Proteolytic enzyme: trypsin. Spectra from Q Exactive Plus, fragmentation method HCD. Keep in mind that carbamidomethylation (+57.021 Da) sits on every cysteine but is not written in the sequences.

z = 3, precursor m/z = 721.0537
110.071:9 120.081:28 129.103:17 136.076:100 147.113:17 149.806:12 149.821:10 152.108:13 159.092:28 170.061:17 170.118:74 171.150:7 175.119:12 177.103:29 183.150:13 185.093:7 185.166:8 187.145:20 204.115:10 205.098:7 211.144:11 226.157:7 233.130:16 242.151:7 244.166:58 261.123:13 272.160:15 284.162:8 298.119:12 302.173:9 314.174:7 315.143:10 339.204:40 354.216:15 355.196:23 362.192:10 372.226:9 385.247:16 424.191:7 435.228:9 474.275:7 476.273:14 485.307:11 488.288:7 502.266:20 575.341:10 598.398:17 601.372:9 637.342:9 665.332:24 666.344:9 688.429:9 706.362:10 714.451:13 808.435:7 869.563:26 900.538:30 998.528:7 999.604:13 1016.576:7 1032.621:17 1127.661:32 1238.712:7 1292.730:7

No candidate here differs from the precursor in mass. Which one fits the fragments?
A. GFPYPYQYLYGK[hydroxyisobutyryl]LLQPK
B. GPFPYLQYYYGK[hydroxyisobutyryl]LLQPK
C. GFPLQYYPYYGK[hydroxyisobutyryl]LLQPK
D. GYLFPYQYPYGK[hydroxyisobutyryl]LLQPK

C, i.e. GFPLQYYPYYGK[hydroxyisobutyryl]LLQPK. Match counts for b and y ions: 8 for A, 7 for B, 10 for C and 8 for D.

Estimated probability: 0.90
Peak identities:
- immonium F, 120.081
- y1-H2O, 129.103
- immonium Y, 136.076
- y1, 147.113
- a2, 177.103
- b2, 205.098
- y2-H2O, 226.157
- y2, 244.166
- internal PLQ, 339.204
- y3-H2O, 354.216
- y3-NH3, 355.196
- y3, 372.226
- internal GK[hydroxyisobutyryl]L, 385.247
- internal YYP, 424.191
- internal YGK[hydroxyisobutyryl], 435.228
- y4, 485.307
- internal PLQY, 502.266
- y5, 598.398
- internal PLQYY, 665.332
- b6, 706.362
- y7, 869.563
- y8, 1032.621
- y10, 1292.730